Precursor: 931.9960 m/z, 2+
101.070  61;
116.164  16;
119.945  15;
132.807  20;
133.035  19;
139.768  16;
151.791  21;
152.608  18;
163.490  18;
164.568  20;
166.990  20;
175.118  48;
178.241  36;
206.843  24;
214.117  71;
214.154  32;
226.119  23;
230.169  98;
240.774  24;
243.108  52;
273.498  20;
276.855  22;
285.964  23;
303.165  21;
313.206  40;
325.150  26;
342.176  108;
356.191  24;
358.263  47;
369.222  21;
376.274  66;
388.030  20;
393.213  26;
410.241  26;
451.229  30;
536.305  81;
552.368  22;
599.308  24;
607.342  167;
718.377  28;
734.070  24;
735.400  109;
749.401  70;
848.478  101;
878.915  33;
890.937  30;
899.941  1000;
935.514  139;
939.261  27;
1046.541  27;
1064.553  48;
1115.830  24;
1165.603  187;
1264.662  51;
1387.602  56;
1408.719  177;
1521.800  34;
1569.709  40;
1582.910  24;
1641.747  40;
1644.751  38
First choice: VNQIGSVTESLQAC(+57.02)K(+229.16)
Match probability: 0.70
Alternative assignments: VNQIGSVTESIQAC(+57.02)K(+229.16) (confidence 0.30)
Labelled peaks (best match):
y8 1165.60
y11 1408.72
y3 607.34
y6 935.51
y4 735.40
b3 342.18
y5 848.48
cleaved tag 230.17
y2 536.31
b2 214.12
y1 376.27
imm. Q 101.07
y9 1264.66
y7 1064.55
y1-18 358.26
y12 1521.80
y4-17 718.38
y7-18 1046.54
b3-17 325.15
NQI internal 356.19
b6 599.31

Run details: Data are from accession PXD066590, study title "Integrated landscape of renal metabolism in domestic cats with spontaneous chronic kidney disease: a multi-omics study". The biological material was derived from Felis catus. The sample: material: kidney cortex. The sample was digested using trypsin. The mass spectrometer used for acquisition was Orbitrap Fusion Lumos.